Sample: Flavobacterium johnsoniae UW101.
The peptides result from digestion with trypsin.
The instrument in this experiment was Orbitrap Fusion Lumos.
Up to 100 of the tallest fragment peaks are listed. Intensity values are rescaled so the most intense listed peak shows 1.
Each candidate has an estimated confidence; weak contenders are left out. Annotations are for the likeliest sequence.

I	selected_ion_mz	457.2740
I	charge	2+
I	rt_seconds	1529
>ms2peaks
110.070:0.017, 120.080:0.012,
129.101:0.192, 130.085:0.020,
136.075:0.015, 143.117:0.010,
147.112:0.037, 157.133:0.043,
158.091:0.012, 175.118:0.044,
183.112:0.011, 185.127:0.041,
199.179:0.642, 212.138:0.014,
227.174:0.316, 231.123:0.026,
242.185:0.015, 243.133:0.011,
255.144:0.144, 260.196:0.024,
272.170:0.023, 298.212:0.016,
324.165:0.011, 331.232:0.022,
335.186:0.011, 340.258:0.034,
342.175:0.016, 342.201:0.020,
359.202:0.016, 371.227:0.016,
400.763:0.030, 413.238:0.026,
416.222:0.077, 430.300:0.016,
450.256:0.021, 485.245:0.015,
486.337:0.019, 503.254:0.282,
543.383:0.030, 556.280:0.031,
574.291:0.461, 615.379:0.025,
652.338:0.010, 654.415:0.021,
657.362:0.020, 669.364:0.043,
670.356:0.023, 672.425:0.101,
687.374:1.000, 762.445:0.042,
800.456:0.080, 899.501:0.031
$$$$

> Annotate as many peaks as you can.
* 175.12 = y1 +R
* 272.17 = y2 +P
* 359.20 = y3 +S
* 416.22 = y4 +G
* 503.25 = y5 +S
* 574.29 = y6 +A
* 687.37 = y7 +L
* 800.46 = y8 +I
* 227.17 = b2 +II
* 340.26 = b3 +L
* 158.09 = y1-NH3
* 255.14 = y2-NH3
* 342.18 = y3-NH3
* 485.25 = y5-H2O
* 556.28 = y6-H2O
* 669.36 = y7-H2O
* 335.19 = y7-H2O(2+)
* 199.18 = a2
* 157.13 = int LA-CO
* 185.13 = int LA
* 298.21 = int ILA

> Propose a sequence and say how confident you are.
IILASGSPR, very high
Apparently also in the isolation window: LKEIVALK (2+, m/z 457.31): y1 147.11, b2 242.19, y2 260.20, y3 331.23, b3 371.23, y4 430.30, y5 543.38, b6 654.42, y6 672.43